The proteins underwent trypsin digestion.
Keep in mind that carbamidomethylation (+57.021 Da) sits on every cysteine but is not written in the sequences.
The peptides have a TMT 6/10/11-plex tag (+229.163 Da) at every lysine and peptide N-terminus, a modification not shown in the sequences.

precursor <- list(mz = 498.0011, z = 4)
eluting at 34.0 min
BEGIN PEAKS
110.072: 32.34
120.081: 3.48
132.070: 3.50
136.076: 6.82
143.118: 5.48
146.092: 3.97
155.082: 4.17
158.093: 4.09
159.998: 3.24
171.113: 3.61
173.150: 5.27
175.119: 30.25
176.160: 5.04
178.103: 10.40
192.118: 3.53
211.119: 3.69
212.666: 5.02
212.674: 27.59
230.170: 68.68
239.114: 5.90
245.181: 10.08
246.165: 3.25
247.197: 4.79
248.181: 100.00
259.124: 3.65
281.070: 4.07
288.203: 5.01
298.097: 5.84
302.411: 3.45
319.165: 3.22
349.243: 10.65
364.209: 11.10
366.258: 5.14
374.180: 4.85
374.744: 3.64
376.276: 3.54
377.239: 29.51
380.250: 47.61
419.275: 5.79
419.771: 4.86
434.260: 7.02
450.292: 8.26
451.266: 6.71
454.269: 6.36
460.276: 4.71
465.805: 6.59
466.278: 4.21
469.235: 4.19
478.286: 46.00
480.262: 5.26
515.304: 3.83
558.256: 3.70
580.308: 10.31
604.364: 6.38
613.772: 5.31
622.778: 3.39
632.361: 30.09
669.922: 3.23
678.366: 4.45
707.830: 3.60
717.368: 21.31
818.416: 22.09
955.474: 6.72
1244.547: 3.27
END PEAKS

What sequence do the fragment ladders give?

The precursor ion (m/z 498.0011, charge 4+) has a neutral mass of 1987.975 Da.

We read the y series from the C-terminus, starting from water plus a proton (19.018):
y1 175.119: +156.101 = R
y2 288.203: +113.084 = L/I
y3 451.266: +163.063 = Y
y4 580.308: +129.042 = E
y5 717.368: +137.060 = H
y6 818.416: +101.048 = T
y7 955.474: +137.058 = H
y9 1244.547: +289.073 = a gap, perhaps C(+57.02) + E
Intact peptide (MH+) less the final y ion: 744.44 = an open gap

b ladder, starting at 1.007 for a proton, read from the N-terminus:
b1 377.239: +376.232 = F with the terminal +229.16
b2 478.286: +101.047 = T
b4 632.361: +154.075 = a gap, perhaps G + P

The complement of y 1244.547 lies 113.08 from b 632.361: L/I

Reading, N- to C-terminus: FT<gap 154.075>L<gap 289.073>HTHEYLR (unresolved stretches are given as masses). Mass does not tell L from I, so L stands for either.

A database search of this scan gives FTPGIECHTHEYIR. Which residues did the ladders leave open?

PG accounts for the 154.075 gap (calc. 154.074).
EC(+57.02) accounts for the 289.073 gap (calc. 289.073).
The peptide's calculated mass is 1987.978 Da.

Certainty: confident
Assigned peaks: 175.119 is y1; 288.203 is y2; 451.266 is y3; 580.308 is y4; 717.368 is y5; 818.416 is y6; 955.474 is y7; 319.165 is y7^3; 558.256 is y8^2; 1244.547 is y9; 622.778 is y9^2; 707.830 is y11^2; 377.239 is b1; 478.286 is b2; 632.361 is b4; 158.093 is y1-NH3; 469.235 is y7-H2O^2; 613.772 is y9-H2O^2; 460.276 is b2-H2O; 349.243 is a1; 450.292 is a2; 604.364 is a4; 143.118 is GI-CO internal; 155.082 is PG internal; 171.113 is GI internal; 211.119 is HT-CO internal; 239.114 is HT internal; 298.097 is CH internal; 110.072 is immonium H; 120.081 is immonium F; 136.076 is immonium Y; 230.170 is tag ion